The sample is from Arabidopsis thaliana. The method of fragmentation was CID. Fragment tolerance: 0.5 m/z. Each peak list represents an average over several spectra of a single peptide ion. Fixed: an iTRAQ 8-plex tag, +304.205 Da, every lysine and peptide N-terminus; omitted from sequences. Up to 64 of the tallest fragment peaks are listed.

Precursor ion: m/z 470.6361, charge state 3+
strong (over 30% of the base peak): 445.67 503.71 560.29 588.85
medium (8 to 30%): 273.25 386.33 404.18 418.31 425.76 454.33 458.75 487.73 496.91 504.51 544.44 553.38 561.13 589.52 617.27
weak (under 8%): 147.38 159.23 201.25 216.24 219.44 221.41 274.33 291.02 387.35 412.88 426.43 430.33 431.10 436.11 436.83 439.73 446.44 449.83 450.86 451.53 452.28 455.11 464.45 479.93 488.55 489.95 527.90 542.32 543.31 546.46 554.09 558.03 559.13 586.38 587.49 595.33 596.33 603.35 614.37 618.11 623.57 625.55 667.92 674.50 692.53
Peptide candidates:
1. LKGVLGGTG (prob. 99%)
PTMs: only the fixed ones | Elemental formula: C49[13C]14H112N16[15N]2O17 | Explained intensity: 48% | Protein: Germin-like protein subfamily 3 member 1 (GLP1, P94040) | Protein positions: 200-208 | Taxon: Arabidopsis thaliana | Order taken from the database: L5-G6
Annotation: 404.18 y5 | 418.31 b1 | 425.76 b2^2+ | 454.33 b3^2+ | 496.91 y8^2+ | 503.71 b4^2+ | 560.29 y7 or b5^2+ | 588.85 b6^2+ | 617.27 b7^2+ | 667.92 b8^2+